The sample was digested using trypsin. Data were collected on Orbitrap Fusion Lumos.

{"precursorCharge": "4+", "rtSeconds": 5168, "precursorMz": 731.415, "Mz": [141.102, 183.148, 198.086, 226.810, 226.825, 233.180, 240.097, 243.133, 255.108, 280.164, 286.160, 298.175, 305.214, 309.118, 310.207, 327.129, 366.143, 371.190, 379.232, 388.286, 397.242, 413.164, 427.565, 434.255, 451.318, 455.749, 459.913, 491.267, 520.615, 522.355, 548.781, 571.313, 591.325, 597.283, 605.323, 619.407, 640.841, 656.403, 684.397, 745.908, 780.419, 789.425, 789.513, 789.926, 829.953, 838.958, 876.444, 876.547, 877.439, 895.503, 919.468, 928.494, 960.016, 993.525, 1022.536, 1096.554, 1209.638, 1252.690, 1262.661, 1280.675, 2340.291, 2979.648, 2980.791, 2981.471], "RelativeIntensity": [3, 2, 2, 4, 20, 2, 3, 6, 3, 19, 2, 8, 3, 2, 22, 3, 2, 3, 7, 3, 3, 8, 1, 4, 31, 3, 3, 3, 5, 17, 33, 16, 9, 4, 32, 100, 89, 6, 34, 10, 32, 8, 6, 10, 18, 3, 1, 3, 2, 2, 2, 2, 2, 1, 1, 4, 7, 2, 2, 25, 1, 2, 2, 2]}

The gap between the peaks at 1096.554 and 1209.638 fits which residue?
Subtraction gives 113.084, which matches the residue mass of leucine or isoleucine (L/I) (113.084).

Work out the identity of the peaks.
451.318	y1
522.355	y2
619.407	y3
310.207	y3^2
789.513	y5
876.547	y6
434.255	b1
571.313	b2
286.160	b2^2
684.397	b3
455.749	b5^2
491.267	b6^2
1096.554	b7
548.781	b7^2
1209.638	b8
605.323	b8^2
1280.675	b9
640.841	b9^2
745.908	b11^2
789.425	b12^2
838.958	b13^2
895.503	b14^2
960.016	b15^2
1262.661	b9-H2O
780.419	b12-H2O^2
829.953	b13-H2O^2
656.403	a3
243.133	internal LE
280.164	internal PLS-H2O
298.175	internal PLS
371.190	internal LEQ
397.242	internal PLSV
413.164	internal PEAD
597.283	internal PEADLA
305.214	cleaved tag
789.926	b12^2 13C

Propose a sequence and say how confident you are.
1. (+304.21)-EHIPEADLAPLSVLEQSGLPAK(+304.21)	99%

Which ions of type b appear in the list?
b1, b2, b3, b5, b6, b7, b8, b9, b11, b12, b13, b14 and b15.

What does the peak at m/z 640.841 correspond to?
The peak at m/z 640.841 is assigned to b9^2, which represents the first 9 residues (EHIPEADLA), charge 2+.